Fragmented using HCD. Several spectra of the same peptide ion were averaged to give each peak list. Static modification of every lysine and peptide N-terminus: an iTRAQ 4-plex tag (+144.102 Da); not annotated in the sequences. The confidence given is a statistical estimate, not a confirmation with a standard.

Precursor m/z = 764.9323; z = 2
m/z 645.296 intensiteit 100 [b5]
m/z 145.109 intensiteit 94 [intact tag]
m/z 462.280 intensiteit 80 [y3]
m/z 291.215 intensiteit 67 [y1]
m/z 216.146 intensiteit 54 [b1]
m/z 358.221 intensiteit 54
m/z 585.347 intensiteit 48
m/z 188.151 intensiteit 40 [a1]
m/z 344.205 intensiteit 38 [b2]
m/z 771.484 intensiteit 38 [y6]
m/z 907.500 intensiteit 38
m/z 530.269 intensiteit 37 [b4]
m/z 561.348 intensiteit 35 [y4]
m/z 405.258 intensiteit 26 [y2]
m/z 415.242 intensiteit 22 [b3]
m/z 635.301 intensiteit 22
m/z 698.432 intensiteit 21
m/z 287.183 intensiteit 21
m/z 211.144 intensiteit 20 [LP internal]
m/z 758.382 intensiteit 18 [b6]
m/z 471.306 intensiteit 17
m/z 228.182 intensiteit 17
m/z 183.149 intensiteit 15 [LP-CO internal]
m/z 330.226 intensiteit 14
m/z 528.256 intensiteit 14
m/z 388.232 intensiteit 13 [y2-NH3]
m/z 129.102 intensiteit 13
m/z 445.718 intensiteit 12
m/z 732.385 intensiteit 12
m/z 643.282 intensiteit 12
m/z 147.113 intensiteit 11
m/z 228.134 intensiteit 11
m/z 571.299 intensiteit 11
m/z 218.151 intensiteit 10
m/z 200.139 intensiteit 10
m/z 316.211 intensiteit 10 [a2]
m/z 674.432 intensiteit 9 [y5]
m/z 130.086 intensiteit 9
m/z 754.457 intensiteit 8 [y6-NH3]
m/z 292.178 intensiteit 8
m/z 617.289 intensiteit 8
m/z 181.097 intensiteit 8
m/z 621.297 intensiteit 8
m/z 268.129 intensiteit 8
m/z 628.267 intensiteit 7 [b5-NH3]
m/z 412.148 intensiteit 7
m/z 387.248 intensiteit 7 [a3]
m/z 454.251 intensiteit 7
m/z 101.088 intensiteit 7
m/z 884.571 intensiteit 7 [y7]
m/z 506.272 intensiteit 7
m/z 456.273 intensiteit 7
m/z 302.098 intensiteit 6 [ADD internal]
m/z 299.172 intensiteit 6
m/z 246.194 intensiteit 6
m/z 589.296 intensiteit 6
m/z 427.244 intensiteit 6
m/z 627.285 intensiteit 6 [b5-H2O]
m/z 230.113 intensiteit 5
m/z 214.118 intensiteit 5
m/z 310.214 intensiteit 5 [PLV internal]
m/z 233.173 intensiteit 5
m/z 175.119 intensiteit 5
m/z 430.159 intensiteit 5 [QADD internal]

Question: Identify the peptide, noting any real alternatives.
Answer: AQADDLPLVGNK
Assignment confidence: 99%

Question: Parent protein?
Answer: 2-Cys peroxiredoxin BAS1, chloroplastic (BAS1, Q96291), residues 67 to 78 (other genes whose proteins hold it: 1).

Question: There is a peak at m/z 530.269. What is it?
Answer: The signal at m/z 530.269 is annotated b4: the first 4 residues (AQAD), charge 1+.